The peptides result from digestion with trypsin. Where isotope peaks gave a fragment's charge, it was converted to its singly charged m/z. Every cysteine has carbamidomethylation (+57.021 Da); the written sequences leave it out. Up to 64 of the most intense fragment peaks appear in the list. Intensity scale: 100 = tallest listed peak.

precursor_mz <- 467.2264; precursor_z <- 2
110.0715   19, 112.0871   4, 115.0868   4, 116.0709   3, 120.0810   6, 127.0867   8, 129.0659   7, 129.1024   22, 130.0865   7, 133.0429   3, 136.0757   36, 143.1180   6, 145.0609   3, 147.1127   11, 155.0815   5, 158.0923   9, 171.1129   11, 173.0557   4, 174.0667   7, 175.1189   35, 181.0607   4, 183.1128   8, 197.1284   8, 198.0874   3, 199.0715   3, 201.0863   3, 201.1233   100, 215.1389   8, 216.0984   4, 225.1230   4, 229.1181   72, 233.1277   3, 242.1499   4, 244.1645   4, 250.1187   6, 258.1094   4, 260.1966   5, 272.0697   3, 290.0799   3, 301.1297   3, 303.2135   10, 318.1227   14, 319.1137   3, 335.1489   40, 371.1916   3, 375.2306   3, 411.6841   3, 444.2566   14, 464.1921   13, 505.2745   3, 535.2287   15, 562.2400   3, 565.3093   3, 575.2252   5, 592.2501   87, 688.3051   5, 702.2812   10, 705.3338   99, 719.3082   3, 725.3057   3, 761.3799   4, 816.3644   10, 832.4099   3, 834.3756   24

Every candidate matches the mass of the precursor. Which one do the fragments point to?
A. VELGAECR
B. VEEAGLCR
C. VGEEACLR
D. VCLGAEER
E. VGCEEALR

Option A.

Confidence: firm
Annotated peaks:
201.1233: a_2
705.3338: y_6
592.2501: y_5
229.1181: b_2
335.1489: y_2
175.1189: y_1
834.3756: y_7
535.2287: y_4
318.1227: y_2-NH3
464.1921: y_3
171.1129: internal LG
816.3644: y_7-H2O
158.0923: y_1-NH3
129.0659: internal GA
143.1180: internal LG-CO
575.2252: y_5-NH3
688.3051: y_6-NH3
242.1499: internal LGA
258.1094: internal GAE
112.0871: R-NH3 immonium
201.0863: internal AE
272.0697: internal EC-H2O
133.0429: C(cam) immonium
371.1916: internal ELGA
290.0799: internal EC